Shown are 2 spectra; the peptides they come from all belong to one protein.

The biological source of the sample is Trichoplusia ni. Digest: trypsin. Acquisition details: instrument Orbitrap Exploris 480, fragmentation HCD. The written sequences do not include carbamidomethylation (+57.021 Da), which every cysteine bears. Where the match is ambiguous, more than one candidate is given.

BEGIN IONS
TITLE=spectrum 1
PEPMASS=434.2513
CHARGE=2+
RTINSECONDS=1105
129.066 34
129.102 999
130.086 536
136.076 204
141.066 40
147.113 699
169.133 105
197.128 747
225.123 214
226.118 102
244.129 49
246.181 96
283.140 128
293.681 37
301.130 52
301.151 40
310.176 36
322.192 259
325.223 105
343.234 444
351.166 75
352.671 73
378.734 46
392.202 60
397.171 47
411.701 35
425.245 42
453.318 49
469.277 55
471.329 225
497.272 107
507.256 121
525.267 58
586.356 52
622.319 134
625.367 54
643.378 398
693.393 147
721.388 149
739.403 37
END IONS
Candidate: [-18.0106]-ELGDKPVK (highly likely)
Peaks accounted for: 129.102 (y1-H2O) | 130.086 (y1-NH3) | 147.113 (y1) | 197.128 (a2) | 225.123 (b2) | 244.129 (DK internal) | 246.181 (y2) | 293.681 (y5(2+)) | 301.151 (GDK internal) | 322.192 (y6(2+)) | 325.223 (y3-H2O) | 343.234 (y3) | 378.734 (y7(2+)) | 397.171 (b4) | 425.245 (precursor-H2O(2+)) | 453.318 (y4-H2O) | 471.329 (y4) | 497.272 (a5) | 507.256 (b5-H2O) | 525.267 (b5) | 586.356 (y5) | 622.319 (b6) | 625.367 (y6-H2O) | 643.378 (y6) | 693.393 (a7) | 721.388 (b7)

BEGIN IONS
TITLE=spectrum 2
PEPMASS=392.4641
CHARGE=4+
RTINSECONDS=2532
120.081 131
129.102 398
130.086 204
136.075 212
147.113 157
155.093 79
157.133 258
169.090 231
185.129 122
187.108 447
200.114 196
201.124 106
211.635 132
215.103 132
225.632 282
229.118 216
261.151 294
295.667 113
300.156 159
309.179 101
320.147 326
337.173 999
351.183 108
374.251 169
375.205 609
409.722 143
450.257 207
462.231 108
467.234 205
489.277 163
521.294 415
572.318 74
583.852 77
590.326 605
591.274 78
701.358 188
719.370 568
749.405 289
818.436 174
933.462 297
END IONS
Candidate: [+43.0058]-RHIAIDVETDRAK (highly likely)
Peaks accounted for: 129.102 (y1-H2O) | 130.086 (y1-NH3) | 147.113 (y1) | 157.133 (IA-CO internal) | 169.090 (b2(2+)) | 185.129 (IA internal) | 187.108 (DV-CO internal) | 200.114 (b1) | 201.124 (y2-NH3) | 215.103 (DV internal) | 225.632 (b3(2+)) | 229.118 (ID internal) | 261.151 (b4(2+)) | 295.667 (y5(2+)) | 300.156 (AID internal) | 309.179 (a2) | 320.147 (b2-NH3) | 337.173 (b2) | 351.183 (y6-H2O(2+)) | 374.251 (y3) | 375.205 (b6(2+)) | 409.722 (y7(2+)) | 450.257 (b3) | 467.234 (y8(2+)) | 489.277 (y4) | 521.294 (b4) | 572.318 (y5-H2O) | 590.326 (y5) | 701.358 (y6-H2O) | 719.370 (y6) | 749.405 (b6) | 818.436 (y7) | 933.462 (y8)

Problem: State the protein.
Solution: Chromodomain-helicase-DNA-binding protein 7 (LOC113501251, A0A7E5WBN9).